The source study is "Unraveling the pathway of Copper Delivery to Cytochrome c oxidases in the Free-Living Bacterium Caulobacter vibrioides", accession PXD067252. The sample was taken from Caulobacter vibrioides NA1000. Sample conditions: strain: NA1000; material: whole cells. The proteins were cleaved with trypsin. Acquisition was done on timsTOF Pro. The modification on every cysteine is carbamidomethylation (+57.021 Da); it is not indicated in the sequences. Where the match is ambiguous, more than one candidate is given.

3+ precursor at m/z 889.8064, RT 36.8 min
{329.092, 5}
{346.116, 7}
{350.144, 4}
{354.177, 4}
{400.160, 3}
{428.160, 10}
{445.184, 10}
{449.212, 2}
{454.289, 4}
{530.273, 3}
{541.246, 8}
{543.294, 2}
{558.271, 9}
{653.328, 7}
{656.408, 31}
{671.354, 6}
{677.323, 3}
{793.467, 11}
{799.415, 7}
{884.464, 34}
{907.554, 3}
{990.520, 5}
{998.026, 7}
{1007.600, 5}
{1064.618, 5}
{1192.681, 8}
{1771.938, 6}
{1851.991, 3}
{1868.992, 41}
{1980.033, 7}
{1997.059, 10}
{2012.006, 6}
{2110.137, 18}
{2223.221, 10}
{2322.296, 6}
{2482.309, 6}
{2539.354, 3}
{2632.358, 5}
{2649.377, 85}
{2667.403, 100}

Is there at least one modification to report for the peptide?
No reportable modification.

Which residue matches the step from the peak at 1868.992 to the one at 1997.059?
The gap is 128.067, which matches glutamine (Q), residue mass 128.059.

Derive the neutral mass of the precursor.
Applying (m/z − 1.00728) × 3 yields 2666.397 Da.

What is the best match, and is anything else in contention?
QGCVILQPHDVEVGAGTLHPATVLR
Probability correct: 99%

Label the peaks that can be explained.
2667.403: p
1868.992: y18
656.408: y6
2110.137: y20
793.467: y7
428.160: b4-17
2223.221: y21
1997.059: y19
445.184: b4
558.271: b5
541.246: b5-17
1192.681: y12
346.116: b3
1980.033: y19-17
799.415: b7
2012.006: b19
1771.938: y17
2322.296: y22
671.354: b6
2482.309: y23
1064.618: y10
329.092: b3-17
990.520: y19-17^2+
1007.600: y9
350.144: int(PHD)
2539.354: y24
530.273: a5
1851.991: y18-17
677.323: int(PHDVEV)
449.212: int(PHDV)

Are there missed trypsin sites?
Zero.

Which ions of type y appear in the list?
y6, y7, y9, y10, y12, y17, y18, y19, y20, y21, y22, y23 and y24.